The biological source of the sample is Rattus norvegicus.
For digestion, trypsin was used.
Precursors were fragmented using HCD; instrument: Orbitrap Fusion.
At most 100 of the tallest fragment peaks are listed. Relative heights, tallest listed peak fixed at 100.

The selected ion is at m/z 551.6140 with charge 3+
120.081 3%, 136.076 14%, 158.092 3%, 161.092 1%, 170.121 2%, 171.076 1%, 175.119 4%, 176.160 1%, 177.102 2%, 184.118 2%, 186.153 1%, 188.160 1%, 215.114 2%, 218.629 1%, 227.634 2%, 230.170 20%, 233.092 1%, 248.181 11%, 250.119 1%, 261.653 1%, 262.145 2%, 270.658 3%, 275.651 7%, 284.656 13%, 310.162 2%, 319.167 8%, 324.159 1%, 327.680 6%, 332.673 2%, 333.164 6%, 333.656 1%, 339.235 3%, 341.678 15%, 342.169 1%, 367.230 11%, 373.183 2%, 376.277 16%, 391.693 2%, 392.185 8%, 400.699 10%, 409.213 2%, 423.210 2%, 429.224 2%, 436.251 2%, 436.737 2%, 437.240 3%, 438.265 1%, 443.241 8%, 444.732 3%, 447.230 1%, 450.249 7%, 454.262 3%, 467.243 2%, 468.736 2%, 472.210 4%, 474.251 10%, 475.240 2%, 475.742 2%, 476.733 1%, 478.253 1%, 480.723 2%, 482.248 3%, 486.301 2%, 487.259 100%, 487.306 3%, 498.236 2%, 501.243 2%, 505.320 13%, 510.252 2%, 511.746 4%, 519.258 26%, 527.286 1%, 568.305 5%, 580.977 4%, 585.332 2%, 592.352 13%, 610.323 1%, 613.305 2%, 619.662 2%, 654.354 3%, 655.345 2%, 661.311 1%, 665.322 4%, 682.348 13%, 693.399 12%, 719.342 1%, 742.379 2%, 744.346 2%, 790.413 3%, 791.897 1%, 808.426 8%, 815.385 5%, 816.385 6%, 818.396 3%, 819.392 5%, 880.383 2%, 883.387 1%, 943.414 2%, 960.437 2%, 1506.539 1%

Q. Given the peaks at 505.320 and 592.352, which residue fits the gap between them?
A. The interval measures 87.032 and matches serine (S), residue mass 87.032.

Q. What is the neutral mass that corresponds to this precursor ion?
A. It comes to 1651.820 Da, via (m/z − 1.00728) × 3.

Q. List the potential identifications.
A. [+229.1629]-HSNNYDTSEK[+229.1629]
Probability correct: 0.99

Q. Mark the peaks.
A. 230.170 (cleaved tag); 376.277 (y1); 341.678 (b4^2+); 136.076 (immonium Y); 592.352 (y3); 284.656 (b3^2+); 682.348 (b4); 505.320 (y2); 693.399 (y4); 367.230 (b1); 808.426 (y5); 275.651 (b3-H2O^2+); 333.164 (b4-NH3^2+); 568.305 (b3); 472.210 (b6-NH3^2+); 665.322 (b4-NH3); 454.262 (b2); 487.306 (y2-H2O); 790.413 (y5-H2O); 339.235 (a1); 654.354 (a4); 480.723 (b6^2+); 960.437 (b6); 332.673 (b4-H2O^2+); 436.251 (b2-H2O); 423.210 (b5^2+); 184.118 (b1^2+); 227.634 (b2^2+); 943.414 (b6-NH3); 218.629 (b2-H2O^2+)

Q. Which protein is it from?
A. Inositol polyphosphate 5-phosphatase K (Inpp5k, Q5XIU8), residues 255 to 264 (not unique: other genes encoding it, 1).

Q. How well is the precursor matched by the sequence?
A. theoretical_mz=551.6142; error=-0.4 ppm.

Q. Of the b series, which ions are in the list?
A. b1, b2, b3, b4, b5 and b6.